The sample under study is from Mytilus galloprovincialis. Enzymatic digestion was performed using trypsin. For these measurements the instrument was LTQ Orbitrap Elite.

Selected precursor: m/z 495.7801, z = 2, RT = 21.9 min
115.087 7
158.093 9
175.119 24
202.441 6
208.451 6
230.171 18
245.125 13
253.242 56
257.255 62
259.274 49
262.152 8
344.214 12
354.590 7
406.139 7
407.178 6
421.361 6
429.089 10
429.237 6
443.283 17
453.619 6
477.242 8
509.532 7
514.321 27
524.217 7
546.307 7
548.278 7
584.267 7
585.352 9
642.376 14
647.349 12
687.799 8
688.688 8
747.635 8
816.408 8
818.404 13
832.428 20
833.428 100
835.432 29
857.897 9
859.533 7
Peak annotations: 175.119 y1 | 262.152 y2 | 477.242 y5 | 548.278 y6 | 647.349 y7 | 344.214 b1 | 443.283 b2 | 514.321 b3 | 585.352 b4 | 642.376 b5 | 158.093 y1-NH3 | 245.125 y2-NH3 | 230.171 whole tag
First choice: (tmt)-NVAAGSSR (99%)
Modifications: a TMT 6/10/11-plex tag on the N-terminus
Molecular formula: C37[13C]4H72N13[15N]O14
Calculated monoisotopic mass: 989.5457 Da
Mass error: -0.1 ppm
Bond coverage: 7 of 7
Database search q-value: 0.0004
Residues whose order the peaks leave open: none